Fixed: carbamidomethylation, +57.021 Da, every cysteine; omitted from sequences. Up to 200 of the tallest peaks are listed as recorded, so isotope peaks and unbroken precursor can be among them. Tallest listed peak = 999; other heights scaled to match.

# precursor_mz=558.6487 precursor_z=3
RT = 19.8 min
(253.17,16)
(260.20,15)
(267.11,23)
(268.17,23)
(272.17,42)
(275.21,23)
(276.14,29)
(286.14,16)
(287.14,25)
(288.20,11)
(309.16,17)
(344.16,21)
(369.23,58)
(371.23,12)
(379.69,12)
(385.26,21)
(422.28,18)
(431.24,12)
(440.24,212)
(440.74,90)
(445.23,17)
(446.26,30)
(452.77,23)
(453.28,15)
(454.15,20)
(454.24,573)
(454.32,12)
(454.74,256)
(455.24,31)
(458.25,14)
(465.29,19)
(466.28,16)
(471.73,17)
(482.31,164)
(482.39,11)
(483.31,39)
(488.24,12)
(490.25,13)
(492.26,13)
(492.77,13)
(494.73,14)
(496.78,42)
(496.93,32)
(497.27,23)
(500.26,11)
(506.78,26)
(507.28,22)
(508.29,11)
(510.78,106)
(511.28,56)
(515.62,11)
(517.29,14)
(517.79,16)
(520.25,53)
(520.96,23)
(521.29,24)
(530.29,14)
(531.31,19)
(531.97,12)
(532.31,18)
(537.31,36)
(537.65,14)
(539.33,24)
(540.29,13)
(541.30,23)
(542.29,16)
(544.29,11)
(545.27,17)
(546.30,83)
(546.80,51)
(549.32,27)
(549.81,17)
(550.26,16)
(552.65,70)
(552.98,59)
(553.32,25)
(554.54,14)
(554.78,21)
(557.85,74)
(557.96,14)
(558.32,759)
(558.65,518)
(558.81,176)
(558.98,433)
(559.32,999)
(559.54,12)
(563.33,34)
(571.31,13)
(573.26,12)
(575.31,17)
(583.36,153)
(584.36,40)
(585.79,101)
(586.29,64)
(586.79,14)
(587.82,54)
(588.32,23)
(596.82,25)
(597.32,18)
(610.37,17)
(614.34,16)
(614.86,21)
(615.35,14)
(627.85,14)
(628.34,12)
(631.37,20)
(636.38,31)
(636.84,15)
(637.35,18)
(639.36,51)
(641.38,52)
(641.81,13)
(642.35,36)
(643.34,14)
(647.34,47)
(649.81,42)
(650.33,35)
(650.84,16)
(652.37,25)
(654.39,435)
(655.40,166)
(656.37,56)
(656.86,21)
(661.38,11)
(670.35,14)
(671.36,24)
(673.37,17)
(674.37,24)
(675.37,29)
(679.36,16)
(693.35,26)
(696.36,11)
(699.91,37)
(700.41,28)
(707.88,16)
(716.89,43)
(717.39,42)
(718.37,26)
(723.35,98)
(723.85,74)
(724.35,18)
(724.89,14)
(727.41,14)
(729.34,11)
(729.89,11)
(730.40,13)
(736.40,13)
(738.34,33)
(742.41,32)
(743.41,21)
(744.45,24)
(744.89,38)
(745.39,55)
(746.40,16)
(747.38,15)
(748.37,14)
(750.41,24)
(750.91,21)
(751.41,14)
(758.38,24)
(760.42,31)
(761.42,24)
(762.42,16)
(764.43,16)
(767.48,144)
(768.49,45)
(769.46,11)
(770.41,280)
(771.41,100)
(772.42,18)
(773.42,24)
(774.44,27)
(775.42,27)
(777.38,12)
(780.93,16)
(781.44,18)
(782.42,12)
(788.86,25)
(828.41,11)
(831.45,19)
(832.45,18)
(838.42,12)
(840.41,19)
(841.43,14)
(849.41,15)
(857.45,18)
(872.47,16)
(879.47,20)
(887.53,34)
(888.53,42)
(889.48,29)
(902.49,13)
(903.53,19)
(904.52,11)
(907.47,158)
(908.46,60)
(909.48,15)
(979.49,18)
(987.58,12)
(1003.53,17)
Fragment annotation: y2 at 288.20, y3 at 385.26, y4 at 482.31, y5 at 583.36, y6 at 654.39, y7 at 767.48, y8++ at 452.77, y9++ at 517.29, y13++ at 780.93, b6 at 770.41, b7 at 907.47, b7++ at 454.24, b8++ at 510.78, b9++ at 546.30, b10++ at 596.82, y4-NH3 at 465.29, y6-H2O at 636.38, b2-NH3 at 253.17, b7-H2O++ at 445.23, b8-NH3 at 1003.53, b10-H2O++ at 587.82, a6 at 742.41, a7 at 879.47, prec-H2O+++ at 552.65, prec+++ at 558.65, int. EH at 267.11, y8++ isotope at 453.28, b7++ isotope at 454.74, b7++ 2nd isotope at 455.24, y4 isotope at 483.31, b8++ isotope at 511.28, y9++ isotope at 517.79, b9++ isotope at 546.80, prec-H2O+++ isotope at 552.98, prec-H2O+++ 2nd isotope at 553.32, y5 isotope at 584.36, b10-H2O++ isotope at 588.32, b10++ isotope at 597.32, y6 isotope at 655.40, a6 isotope at 743.41, y7 isotope at 768.49, b6 isotope at 771.41, y13++ isotope at 781.44, b7 isotope at 908.46, b7 2nd isotope at 909.48
Ranked matches: {"IRELEEHIATPPLR": "near certain"}
Error: -1.1 ppm; Bonds covered: 9 of 13; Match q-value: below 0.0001; Organism: Myxococcus xanthus; Neutral mass: 1672.924 Da; Stretches of unproven order: R2-E5, L13-R14
Likely interfering peptide: FRDTPKPGILEGFQDEQKK/4 at m/z 559.05, with y2 at 275.21, b4 at 520.25, y4 at 532.31, y5 at 647.34, y8 at 979.49

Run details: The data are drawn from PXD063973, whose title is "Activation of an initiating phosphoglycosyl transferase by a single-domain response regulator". This one is from Myxococcus xanthus DK 1622. Sample details: strain: DK1622 background; material: cells. Cleavage enzyme: trypsin. Instrument = Orbitrap Exploris 480; fragmentation = HCD.